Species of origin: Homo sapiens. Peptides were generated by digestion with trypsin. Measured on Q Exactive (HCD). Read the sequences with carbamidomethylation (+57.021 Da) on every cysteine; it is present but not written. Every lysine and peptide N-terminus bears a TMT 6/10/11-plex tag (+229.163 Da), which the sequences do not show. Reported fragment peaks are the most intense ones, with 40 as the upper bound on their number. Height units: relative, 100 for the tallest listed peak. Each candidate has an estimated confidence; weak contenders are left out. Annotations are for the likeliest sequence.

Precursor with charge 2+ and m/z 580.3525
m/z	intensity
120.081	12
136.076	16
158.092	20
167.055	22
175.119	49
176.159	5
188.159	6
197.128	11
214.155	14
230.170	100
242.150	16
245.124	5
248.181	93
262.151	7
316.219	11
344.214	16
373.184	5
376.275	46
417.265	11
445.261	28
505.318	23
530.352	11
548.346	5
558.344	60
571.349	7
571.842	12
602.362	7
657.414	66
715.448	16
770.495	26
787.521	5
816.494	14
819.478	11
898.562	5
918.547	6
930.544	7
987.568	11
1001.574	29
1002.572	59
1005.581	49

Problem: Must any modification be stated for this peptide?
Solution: Negative.

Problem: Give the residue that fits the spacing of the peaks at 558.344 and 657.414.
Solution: A residue mass of 99.068, that of valine (V), matches the observed gap of 99.070.

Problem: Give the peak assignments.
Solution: 158.09 y1-NH3, 175.12 y1, 214.16 internal-LQ-CO, 230.17 intact tag, 242.15 internal-LQ, 245.12 y2-NH3, 262.15 y2, 316.22 a1, 344.21 b1, 373.18 y3-NH3, 417.27 a2, 445.26 b2, 530.35 a3, 558.34 b3, 571.35 parent-H2O++, 571.84 parent-NH3++, 602.36 y5, 657.41 b4, 715.45 y6, 770.50 b5, 816.49 y7, 898.56 b6

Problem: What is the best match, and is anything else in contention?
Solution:
1. NTLVLQSR [firm, 99%]

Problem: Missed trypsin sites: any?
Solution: Zero.